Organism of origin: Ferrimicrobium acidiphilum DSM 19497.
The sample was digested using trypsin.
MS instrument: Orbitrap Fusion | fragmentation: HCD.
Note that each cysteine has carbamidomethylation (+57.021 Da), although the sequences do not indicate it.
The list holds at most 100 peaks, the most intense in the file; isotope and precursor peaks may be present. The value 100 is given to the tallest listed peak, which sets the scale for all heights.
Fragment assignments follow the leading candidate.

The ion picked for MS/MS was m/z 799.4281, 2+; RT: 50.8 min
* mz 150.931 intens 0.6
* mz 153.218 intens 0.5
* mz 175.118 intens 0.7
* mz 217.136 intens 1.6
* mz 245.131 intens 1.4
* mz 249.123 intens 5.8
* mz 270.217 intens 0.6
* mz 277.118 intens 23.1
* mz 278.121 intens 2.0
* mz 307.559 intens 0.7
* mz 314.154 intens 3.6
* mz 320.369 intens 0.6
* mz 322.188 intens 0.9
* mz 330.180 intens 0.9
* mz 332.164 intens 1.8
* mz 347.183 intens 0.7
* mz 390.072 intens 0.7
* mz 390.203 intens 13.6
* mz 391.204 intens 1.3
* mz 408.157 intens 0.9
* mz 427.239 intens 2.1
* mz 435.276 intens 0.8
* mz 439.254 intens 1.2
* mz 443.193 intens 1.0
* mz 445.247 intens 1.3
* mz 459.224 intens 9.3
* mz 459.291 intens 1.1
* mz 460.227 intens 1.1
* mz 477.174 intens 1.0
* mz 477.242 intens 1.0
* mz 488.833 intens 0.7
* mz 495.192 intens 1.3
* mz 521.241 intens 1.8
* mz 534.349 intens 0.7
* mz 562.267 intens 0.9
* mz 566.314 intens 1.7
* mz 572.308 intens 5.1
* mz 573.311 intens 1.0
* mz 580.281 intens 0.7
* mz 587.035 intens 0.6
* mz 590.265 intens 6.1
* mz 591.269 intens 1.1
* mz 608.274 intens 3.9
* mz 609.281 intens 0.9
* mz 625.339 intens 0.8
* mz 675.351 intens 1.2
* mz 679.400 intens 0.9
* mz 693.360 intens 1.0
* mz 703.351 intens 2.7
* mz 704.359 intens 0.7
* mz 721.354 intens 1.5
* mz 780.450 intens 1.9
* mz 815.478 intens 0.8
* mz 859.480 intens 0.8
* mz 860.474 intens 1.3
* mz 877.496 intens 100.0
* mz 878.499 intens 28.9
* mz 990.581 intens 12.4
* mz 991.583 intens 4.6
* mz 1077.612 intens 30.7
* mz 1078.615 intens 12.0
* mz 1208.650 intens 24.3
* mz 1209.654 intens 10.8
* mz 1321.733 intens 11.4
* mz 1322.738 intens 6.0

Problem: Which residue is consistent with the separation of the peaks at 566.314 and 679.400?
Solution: Difference 113.086, in line with leucine or isoleucine (L/I) (residue mass 113.084).

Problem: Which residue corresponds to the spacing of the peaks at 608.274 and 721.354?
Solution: Here the gap is 113.080, a match for leucine or isoleucine (L/I) with its residue mass of 113.084.

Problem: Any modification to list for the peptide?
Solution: No, none to report.

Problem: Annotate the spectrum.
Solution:
175.118,y1
217.136,internal-IM-CO
245.131,internal-IM
249.123,a2
277.118,b2
278.121,b2 13C
314.154,internal-IMS-H2O
322.188,y2
332.164,internal-IMS
390.203,b3
391.204,b3 13C
435.276,y3
439.254,y7++
445.247,internal-IMSI
521.241,b4
566.314,y4
580.281,a5
590.265,b5-H2O
591.269,b5-H2O 13C
608.274,b5
609.281,b5 13C
679.400,y5
693.360,a6
703.351,b6-H2O
704.359,b6-H2O 13C
721.354,b6
780.450,y6
859.480,y7-H2O
860.474,y7-NH3
877.496,y7
878.499,y7 13C
990.581,y8
991.583,y8 13C
1077.612,y9
1078.615,y9 13C
1208.650,y10
1209.654,y10 13C
1321.733,y11
1322.738,y11 13C

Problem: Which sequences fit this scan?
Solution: FEIMSIPTLMLFR
Estimated probability: 0.99
Also possible: none

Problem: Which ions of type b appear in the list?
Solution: b2, b3, b4, b5 and b6.

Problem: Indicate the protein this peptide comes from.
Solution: Thioredoxin (trxA2, A0A0D8FT52), residues 71 to 83.

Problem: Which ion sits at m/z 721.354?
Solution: m/z 721.354 is identified as b6, representing the first 6 residues (FEIMSI), charge 1+.